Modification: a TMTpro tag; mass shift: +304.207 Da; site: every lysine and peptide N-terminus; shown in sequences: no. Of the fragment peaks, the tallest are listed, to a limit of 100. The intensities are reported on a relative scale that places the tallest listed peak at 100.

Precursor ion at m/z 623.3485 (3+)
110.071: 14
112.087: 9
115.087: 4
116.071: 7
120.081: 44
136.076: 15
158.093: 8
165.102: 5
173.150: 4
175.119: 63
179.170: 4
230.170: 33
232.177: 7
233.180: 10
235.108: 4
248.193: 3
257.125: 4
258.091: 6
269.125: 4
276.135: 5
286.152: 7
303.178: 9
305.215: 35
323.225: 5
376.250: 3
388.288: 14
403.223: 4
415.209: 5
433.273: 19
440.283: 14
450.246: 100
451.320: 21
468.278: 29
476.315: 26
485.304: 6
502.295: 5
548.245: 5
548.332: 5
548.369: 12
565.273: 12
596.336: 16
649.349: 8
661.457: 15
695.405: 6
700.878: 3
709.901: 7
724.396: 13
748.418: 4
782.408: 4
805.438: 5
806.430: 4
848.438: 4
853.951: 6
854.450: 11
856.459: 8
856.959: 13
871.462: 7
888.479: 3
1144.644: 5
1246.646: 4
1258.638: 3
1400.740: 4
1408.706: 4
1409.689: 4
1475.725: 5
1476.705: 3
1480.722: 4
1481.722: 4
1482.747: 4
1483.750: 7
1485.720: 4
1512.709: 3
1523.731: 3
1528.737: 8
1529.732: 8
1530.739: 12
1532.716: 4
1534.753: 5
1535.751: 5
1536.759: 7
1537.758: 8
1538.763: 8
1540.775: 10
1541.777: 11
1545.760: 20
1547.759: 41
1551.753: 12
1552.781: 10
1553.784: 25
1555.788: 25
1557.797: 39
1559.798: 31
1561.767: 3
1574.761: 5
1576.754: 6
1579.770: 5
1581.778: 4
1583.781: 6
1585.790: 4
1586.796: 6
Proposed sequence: YQQFKDFQR - confident, 99%
Monoisotopic mass: 1867.0238 Da
Mass error: -0.0 ppm
Share of listed intensity explained: 37%
Backbone bonds with an ion: 8 of 8
Observed mass: 1867.024 Da
Order taken from the database: none
Peak annotations:
- 112.09: immonium R-NH3
- 120.08: immonium F
- 136.08: immonium Y
- 158.09: y1-NH3
- 175.12: y1
- 286.15: y2-NH3
- 303.18: y2
- 305.22: tag ion
- 440.28: a1
- 450.25: y3
- 468.28: b1
- 548.25: y4-NH3
- 565.27: y4
- 596.34: b2
- 695.41: int(FKD)
- 700.88: y8^2
- 709.90: b6^2
- 724.40: b3
- 871.46: b4
- 1144.64: y6

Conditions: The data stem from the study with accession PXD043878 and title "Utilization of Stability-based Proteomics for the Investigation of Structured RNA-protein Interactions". The sample is from Homo sapiens. Experimental condition: strain: LNCaP; material: nuclear lysate. The digesting enzyme was trypsin. Measured on Orbitrap Exploris 480 (HCD).